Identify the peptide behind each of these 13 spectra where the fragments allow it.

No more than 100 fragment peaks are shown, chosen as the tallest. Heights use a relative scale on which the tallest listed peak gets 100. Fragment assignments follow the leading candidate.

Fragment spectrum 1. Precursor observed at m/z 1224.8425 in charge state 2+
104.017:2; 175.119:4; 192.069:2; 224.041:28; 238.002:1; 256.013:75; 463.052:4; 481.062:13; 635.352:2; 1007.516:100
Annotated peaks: no ion series assigned
Match: unassigned
Precursor neutral mass: 2447.670 Da

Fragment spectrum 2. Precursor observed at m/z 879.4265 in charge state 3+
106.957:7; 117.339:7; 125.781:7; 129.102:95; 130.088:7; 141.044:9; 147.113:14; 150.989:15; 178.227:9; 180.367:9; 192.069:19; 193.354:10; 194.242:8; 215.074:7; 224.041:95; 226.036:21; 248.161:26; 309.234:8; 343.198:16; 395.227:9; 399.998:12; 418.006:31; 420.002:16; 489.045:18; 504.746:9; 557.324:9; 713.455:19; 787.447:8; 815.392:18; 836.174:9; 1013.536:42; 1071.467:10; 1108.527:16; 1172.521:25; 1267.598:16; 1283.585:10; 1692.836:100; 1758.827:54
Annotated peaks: no ion series assigned
Match: not identified
Precursor neutral mass: 2635.258 Da

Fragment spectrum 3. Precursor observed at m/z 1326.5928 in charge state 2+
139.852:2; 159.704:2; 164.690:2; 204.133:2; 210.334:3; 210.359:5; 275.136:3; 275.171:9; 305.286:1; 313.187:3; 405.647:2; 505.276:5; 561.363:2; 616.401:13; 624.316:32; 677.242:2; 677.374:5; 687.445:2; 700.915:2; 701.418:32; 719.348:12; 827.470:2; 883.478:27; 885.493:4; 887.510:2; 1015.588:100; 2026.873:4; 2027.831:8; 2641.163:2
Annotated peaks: no ion series assigned
Match: no confident match
Precursor neutral mass: 2651.171 Da

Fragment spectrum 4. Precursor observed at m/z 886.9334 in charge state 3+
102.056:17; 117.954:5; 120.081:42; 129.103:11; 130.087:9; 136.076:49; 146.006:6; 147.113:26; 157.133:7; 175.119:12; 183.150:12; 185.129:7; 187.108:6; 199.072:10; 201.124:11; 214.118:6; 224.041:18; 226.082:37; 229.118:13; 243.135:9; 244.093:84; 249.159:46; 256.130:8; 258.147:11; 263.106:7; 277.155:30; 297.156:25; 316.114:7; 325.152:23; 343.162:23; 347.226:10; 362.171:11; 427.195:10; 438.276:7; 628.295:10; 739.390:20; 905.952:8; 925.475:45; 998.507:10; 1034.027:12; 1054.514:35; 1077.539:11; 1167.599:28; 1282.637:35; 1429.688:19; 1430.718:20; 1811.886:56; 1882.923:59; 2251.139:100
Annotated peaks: no ion series assigned
Match: unknown
Precursor neutral mass: 2657.778 Da

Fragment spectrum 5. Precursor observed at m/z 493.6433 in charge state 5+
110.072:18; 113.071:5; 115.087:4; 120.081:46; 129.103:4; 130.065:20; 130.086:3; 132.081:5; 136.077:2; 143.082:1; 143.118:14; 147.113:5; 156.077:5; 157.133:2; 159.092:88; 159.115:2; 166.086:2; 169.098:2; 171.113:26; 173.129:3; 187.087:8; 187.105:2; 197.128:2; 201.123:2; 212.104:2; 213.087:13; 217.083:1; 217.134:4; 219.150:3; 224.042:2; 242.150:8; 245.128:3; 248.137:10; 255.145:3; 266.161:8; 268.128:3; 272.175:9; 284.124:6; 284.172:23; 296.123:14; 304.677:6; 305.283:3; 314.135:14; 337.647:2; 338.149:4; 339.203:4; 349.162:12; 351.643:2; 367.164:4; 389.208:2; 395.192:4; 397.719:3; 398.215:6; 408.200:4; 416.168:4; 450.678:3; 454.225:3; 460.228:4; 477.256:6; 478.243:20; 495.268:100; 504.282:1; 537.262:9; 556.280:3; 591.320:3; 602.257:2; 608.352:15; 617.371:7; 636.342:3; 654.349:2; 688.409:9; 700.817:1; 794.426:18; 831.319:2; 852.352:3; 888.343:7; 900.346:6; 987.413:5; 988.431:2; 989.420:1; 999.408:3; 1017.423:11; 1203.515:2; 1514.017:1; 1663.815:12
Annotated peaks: no ion series assigned
Match: no confident match
Precursor neutral mass: 2463.180 Da

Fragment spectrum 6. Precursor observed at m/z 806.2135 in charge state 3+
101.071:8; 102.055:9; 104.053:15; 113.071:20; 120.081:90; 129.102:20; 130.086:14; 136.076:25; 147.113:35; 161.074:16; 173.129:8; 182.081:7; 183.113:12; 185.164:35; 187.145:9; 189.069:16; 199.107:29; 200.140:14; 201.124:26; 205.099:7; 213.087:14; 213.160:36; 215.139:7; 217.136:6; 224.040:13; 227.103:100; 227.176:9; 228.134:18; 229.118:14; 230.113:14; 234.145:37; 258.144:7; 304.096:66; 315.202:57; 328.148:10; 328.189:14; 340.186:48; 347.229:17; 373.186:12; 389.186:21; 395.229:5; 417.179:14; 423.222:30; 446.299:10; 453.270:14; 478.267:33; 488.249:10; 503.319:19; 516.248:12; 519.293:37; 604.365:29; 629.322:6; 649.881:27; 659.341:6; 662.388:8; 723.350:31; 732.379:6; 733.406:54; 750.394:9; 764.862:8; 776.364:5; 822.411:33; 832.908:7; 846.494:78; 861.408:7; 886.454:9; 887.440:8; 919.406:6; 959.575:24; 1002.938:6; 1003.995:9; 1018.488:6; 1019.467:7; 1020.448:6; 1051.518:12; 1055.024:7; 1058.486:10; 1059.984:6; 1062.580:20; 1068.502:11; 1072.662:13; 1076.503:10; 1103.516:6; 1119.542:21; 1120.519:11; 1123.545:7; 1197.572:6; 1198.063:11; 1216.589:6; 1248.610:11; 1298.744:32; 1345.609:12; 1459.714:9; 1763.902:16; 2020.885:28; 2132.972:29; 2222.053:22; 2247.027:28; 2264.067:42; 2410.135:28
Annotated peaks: no ion series assigned
Match: no reliable match
Precursor neutral mass: 2415.619 Da

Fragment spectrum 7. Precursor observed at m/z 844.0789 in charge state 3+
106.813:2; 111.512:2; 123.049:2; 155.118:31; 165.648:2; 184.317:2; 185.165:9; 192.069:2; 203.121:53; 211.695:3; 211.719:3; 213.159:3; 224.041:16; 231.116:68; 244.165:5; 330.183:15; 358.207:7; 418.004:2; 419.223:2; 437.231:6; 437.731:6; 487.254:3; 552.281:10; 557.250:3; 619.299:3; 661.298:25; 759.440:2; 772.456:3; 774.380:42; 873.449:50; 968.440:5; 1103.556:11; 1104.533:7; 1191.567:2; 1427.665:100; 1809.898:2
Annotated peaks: no ion series assigned
Match: unassigned
Precursor neutral mass: 2529.215 Da

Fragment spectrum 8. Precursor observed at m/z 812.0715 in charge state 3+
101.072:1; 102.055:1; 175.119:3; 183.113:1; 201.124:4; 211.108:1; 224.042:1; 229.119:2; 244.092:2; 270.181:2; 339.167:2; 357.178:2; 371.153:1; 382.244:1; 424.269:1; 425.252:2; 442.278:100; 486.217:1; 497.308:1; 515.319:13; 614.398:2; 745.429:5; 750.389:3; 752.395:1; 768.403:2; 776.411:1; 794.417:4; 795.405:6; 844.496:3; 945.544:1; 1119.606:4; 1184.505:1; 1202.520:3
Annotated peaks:
  101.072 immonium Q
  102.055 a1
  201.124 a2
  211.108 b2-H2O
  229.119 b2
  339.167 b3-H2O
  357.178 b3
  486.217 internal ENEI
  497.308 y5-H2O
  515.319 y5
  745.429 y7
  844.496 y8
  945.544 y9
  1119.606 y11
  1184.505 b11-H2O
  1202.520 b11
Match: EVQTGSVEENEISSTVMVPGTLK (prob. 90%)
Error: -0.7 ppm
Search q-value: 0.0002
Precursor neutral mass: 2433.193 Da
Residues whose order the peaks leave open: E1-V2, T4-E11, M17-V18, P19-K23

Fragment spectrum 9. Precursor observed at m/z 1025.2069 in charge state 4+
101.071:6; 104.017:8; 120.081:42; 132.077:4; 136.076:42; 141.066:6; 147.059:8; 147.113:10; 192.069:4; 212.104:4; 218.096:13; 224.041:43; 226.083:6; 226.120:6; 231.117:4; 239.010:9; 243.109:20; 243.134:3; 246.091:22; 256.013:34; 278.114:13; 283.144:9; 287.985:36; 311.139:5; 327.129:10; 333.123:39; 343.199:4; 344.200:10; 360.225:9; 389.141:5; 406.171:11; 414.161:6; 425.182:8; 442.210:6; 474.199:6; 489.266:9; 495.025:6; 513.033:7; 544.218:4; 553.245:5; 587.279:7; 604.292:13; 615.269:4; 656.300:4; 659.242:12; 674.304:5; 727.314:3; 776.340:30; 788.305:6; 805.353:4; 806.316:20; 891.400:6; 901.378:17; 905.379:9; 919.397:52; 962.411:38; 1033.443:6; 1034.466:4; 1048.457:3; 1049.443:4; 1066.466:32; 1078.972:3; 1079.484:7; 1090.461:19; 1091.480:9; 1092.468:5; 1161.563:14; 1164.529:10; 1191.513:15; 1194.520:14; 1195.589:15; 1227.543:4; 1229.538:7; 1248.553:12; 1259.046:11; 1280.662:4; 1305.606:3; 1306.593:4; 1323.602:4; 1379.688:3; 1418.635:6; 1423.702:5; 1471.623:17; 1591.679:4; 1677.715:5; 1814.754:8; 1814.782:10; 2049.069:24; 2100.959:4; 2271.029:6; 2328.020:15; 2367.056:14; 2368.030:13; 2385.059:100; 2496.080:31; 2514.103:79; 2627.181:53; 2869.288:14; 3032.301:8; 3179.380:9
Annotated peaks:
  101.071 immonium Q
  120.081 immonium F
  136.076 immonium Y
  147.059 a1
  147.113 y1
  212.104 internal PN
  218.096 a2
  243.109 internal NQ
  243.134 internal LE
  246.091 b2
  278.114 internal YN
  283.144 internal FY-CO
  311.139 internal FY
  327.129 internal PND
  333.123 b3
  343.199 y3-NH3
  360.225 y3
  406.171 internal YNQ
  414.161 internal SPND
  425.182 internal FYN
  474.199 internal PNDF
  489.266 y4
  544.218 b5
  587.279 internal PNDFI
  604.292 y5
  659.242 b6
  776.340 y7
  788.305 b7-H2O
  806.316 b7
  891.400 a8
  901.378 b8-H2O
  905.379 y8
  919.397 b8
  962.411 y9
  1033.443 y10
  1048.457 b9-H2O
  1049.443 b9-NH3
  1066.466 b9
  1078.972 y22++
  1090.461 y11
  1164.529 y24++
  1191.513 y12
  1229.538 b10
  1248.553 y26-H2O++
  1418.635 y14
  1471.623 b12
  1677.715 y17
  1814.782 y18
  2271.029 y23
  2328.020 y24
  2367.056 y25-H2O
  2368.030 y25-NH3
  2385.059 y25
  2496.080 y26-H2O
  2514.103 y26
  2627.181 y27
  2869.288 y29
  3032.301 y30
  3179.380 y31
Match: C[+71.0371]ASPNDFIFYNQLEGGNGSVVHSGDNLTGAGEGDDENVK (prob. 90%)
Precursor neutral mass: 4096.798 Da

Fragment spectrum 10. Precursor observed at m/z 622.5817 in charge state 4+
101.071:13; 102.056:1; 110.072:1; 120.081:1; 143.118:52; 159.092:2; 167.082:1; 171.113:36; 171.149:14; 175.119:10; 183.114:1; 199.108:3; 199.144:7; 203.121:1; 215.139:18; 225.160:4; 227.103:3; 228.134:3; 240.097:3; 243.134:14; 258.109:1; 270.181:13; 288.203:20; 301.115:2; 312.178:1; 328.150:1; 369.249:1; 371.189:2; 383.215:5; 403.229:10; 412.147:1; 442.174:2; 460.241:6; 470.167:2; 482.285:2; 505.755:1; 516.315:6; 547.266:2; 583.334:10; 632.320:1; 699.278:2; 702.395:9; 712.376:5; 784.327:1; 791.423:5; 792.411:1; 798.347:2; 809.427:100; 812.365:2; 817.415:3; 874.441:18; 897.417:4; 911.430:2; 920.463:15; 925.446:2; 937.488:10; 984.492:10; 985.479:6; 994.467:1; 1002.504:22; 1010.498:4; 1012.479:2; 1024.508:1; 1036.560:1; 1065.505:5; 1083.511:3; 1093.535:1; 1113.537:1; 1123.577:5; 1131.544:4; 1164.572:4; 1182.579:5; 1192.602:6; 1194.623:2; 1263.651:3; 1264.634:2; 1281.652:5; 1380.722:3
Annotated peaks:
  101.071 immonium Q
  102.056 immonium E
  110.072 immonium H
  143.118 a2
  171.113 b2
  171.149 internal VV-CO
  175.119 y1
  199.108 internal PE-CO
  199.144 internal VV
  227.103 internal PE
  228.134 internal VQ
  270.181 b3
  312.178 y2
  328.150 internal PET
  369.249 b4
  383.215 y3
  460.241 y8-H2O++
  482.285 y4
  583.334 y5
  712.376 y6
  791.423 y7-H2O
  809.427 y7
  920.463 y8-NH3
  937.488 y8
  1036.560 y9
  1194.623 y11
  1380.722 b13
Match: AVVVMDSDHIILSAVQPETVAHR (prob. 99%)
Error: +1.0 ppm
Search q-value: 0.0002
Precursor neutral mass: 2486.298 Da
Residues whose order the peaks leave open: A1-V2, M5-L12

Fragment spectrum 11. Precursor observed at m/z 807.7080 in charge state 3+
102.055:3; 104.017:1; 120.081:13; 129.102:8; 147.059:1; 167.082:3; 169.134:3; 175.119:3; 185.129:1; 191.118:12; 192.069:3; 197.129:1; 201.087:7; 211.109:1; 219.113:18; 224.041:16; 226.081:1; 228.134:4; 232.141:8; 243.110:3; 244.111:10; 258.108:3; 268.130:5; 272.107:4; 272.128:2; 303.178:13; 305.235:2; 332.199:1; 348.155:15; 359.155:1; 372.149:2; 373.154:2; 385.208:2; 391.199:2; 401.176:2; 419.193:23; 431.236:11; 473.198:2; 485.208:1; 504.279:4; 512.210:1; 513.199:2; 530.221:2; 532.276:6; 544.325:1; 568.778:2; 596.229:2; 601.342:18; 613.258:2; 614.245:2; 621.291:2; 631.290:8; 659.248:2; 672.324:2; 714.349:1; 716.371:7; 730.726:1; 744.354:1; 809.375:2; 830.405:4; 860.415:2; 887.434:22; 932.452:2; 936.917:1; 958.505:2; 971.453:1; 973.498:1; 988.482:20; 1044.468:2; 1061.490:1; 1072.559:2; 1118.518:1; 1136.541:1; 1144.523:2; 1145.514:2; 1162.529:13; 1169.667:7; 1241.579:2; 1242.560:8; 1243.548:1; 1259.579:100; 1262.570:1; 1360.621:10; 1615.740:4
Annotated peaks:
  102.055 immonium E
  120.081 immonium F
  175.119 y1
  185.129 internal AI
  191.118 a2
  201.087 internal AE
  219.113 b2
  232.141 y2
  243.110 internal NQ
  244.111 internal PC[+71.0371]-CO
  258.108 internal QE
  272.107 internal PC[+71.0371]
  303.178 y3
  348.155 b3
  359.155 internal QET
  372.149 internal NQE
  373.154 internal TPC[+71.0371]
  385.208 internal AEAI
  391.199 a4
  401.176 internal GTNQ
  419.193 b4
  431.236 y4
  473.198 internal TNQE
  504.279 a5
  532.276 b5
  544.325 y5
  601.342 y6
  621.291 y12-H2O++
  659.248 internal PC[+71.0371]TGND
  716.371 y7
  809.375 y15++
  830.405 y8
  887.434 y9
  932.452 b9
  936.917 y18-NH3++
  971.453 y10-NH3
  988.482 y10
  1044.468 b10-NH3
  1061.490 b10
  1144.523 b11-H2O
  1145.514 b11-NH3
  1162.529 b11
  1241.579 b12-H2O
  1242.560 b12-NH3
  1360.621 y13
Match: FAEAIGTNQETPC[+71.0371]TGNDGLQAGR (prob. 90%)
Precursor neutral mass: 2420.102 Da

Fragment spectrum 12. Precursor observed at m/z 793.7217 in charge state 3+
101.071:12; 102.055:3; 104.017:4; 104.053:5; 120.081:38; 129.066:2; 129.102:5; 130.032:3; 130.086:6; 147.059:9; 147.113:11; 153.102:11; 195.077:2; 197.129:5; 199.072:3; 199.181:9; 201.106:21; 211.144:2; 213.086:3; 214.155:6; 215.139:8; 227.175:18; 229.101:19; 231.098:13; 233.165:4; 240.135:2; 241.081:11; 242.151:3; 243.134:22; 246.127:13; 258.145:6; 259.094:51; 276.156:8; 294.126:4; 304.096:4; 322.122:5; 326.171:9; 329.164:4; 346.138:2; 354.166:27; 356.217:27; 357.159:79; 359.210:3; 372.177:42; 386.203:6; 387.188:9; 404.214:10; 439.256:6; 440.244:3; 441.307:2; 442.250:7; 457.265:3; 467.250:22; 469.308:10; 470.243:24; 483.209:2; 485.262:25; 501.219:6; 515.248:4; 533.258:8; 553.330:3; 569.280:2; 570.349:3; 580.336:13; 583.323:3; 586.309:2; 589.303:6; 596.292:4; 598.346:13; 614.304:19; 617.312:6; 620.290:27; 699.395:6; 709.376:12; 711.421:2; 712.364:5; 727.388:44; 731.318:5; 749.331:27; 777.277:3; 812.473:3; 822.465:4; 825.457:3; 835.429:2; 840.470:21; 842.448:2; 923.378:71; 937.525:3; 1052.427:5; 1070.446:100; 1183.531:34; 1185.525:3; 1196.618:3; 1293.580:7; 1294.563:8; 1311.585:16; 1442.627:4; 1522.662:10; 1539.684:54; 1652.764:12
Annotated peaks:
  101.071 immonium Q
  102.055 a1
  104.053 immonium M
  120.081 immonium F
  129.102 y1-H2O
  130.086 y1-NH3
  147.113 y1
  199.181 internal IL-CO
  201.106 internal PM-CO
  211.144 internal IP
  214.155 internal QI-CO
  215.139 internal EI-CO
  227.175 internal IL
  229.101 internal PM
  231.098 a2
  241.081 b2-H2O
  242.151 internal QI
  243.134 internal EI
  258.145 y2-H2O
  259.094 b2
  276.156 y2
  294.126 internal FC[+71.0371]-CO
  304.096 internal C[+71.0371]E
  322.122 internal FC[+71.0371]
  354.166 b3-H2O
  356.217 internal EIL
  357.159 internal PMQ
  372.177 b3
  386.203 y3-H2O
  387.188 y3-NH3
  404.214 y3
  457.265 a4
  467.250 b4-H2O
  470.243 internal IPMQ
  485.262 b4
  515.248 y4-H2O
  533.258 y4
  570.349 a5
  580.336 b5-H2O
  598.346 b5
  617.312 internal PMQIF
  620.290 y5
  699.395 a6
  709.376 b6-H2O
  727.388 b6
  731.318 y6-H2O
  749.331 y6
  812.473 a7
  822.465 b7-H2O
  840.470 b7
  923.378 y7
  937.525 b8
  1052.427 y8-H2O
  1070.446 y8
  1183.531 y9
  1196.618 b10
  1293.580 y10-H2O
  1294.563 y10-NH3
  1311.585 y10
  1442.627 y11
  1522.662 y12-NH3
  1539.684 y12
  1652.764 y13
Match: EEILLEIPMQIFC[+71.0371]ESEQEK (prob. 90%)
Precursor neutral mass: 2378.143 Da

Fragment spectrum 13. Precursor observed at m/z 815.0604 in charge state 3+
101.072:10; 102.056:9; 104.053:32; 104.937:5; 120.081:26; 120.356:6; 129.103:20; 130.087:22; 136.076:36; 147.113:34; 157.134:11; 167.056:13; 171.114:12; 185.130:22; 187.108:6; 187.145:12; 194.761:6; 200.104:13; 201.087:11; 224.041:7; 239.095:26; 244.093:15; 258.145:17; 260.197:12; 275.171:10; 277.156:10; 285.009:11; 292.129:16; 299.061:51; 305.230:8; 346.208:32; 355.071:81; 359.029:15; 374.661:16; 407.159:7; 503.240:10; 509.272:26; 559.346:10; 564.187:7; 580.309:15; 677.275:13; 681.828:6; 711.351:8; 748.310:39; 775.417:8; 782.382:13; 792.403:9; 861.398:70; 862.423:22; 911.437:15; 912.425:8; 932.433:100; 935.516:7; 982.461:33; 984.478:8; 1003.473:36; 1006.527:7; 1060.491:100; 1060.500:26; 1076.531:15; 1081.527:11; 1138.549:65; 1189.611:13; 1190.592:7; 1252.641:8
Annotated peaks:
  101.072 immonium Q
  102.056 immonium E
  129.103 y1-H2O
  130.087 y1-NH3
  136.076 immonium Y
  147.113 y1
  260.197 y2
  292.129 b2
  559.346 y5
  1076.531 y9
  1189.611 y10
Match: YQTLDGYAQDVLDVC[+71.0371]EALDLK (prob. 90%)
Precursor neutral mass: 2442.159 Da

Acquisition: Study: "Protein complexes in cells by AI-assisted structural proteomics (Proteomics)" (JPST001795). Species sampled: Bacillus subtilis subsp. subtilis str. 168. In-cell crosslinking mass spectrometry (DSSO crosslinker) and co-fractionation mass spectrometry were combined to identify protein–protein interactions in Bacillus subtilis 168. The interactions were then modelled with AlphaFold-Multimer. A whole-cell label-free proteome of untreated cells was used to estimate protein abundance. The proteins had been digested by trypsin. Measured on Q Exactive.